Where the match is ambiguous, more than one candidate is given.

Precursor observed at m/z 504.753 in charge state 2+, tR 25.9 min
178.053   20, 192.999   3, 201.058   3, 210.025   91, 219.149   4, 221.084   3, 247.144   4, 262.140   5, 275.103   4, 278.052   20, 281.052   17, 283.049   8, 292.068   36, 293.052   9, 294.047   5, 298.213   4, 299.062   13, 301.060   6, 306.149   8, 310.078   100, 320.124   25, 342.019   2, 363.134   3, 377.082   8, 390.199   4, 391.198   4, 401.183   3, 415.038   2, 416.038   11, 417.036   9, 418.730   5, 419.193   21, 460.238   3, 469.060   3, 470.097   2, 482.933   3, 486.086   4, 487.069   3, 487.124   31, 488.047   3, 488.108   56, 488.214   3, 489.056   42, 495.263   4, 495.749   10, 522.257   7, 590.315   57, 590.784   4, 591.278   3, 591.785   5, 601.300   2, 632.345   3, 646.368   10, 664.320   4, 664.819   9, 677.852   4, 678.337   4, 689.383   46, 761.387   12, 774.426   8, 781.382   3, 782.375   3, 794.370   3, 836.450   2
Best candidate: DGFVSIQDK 99%
Elemental formula: C44H69N11O16 | Monoisotopic mass: 1007.4924 Da | Share of listed intensity explained: 23% | Bonds covered: 5 of 8 | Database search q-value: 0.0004 | Measured neutral mass: 1007.491 Da | Stretches of unproven order: D1-G2, S5-I6, D8-K9
Matched peaks:
262.14,y2
320.12,b3
390.20,y3
391.20,a4
401.18,b4-H2O
418.73,y7++
419.19,b4
488.21,b5-H2O
495.75,precursor-H2O++
590.32,y5
601.30,b6-H2O
689.38,y6
836.45,y7

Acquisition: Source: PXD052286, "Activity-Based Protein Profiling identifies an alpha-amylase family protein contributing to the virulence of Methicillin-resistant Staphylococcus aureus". Sample organism: Staphylococcus aureus. The sample: strain: USA300 JE2; material: cells; medium: tryptic soy agar with 100 mM MgCl2; time: 24 h growth; extract: streptavidin enrichment of probe-labelled proteins. Digestion protease: trypsin. These are CID spectra acquired on LTQ Orbitrap.